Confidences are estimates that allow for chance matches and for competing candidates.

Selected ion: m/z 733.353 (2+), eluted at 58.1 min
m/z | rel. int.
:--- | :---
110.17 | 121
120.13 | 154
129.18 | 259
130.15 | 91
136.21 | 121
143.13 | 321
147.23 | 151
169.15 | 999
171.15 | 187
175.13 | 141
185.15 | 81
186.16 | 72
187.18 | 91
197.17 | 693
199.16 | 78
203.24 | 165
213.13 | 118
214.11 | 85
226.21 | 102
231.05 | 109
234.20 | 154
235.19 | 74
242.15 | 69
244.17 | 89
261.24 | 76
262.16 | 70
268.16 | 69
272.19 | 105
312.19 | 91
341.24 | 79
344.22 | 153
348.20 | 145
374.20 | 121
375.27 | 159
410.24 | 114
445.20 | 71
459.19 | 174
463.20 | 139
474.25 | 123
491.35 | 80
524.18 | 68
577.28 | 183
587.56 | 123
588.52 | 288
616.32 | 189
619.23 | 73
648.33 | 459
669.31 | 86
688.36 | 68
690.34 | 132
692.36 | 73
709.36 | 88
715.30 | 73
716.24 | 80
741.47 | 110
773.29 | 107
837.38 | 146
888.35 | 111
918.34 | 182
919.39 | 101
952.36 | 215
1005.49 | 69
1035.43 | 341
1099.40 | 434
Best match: AVPVFDM(ox)LNDNSK, secure, 99%
Modified residues: oxidation on M7 | Elemental formula: C63H100N16O22S | Theoretical neutral mass: 1464.6919 Da | Matched intensity: 32% | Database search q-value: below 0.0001
Fragment matches:
120.13  F immonium
129.18  y1-H2O+
143.13  a2+
147.23  y1+
171.15  b2+
234.20  y2+
268.16  b3+
348.20  y3+
445.20  y4-H2O+
463.20  y4+
577.28  y5+
648.33  y11++
690.34  y6+
837.38  y7+
952.36  y8+
1099.40  y9+

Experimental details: The specimen is from Salmonella phage SPN3US. Enzymatic digestion was performed using trypsin. The instrument was Orbitrap Fusion Lumos. Fragment m/z values are accurate only to about 0.5.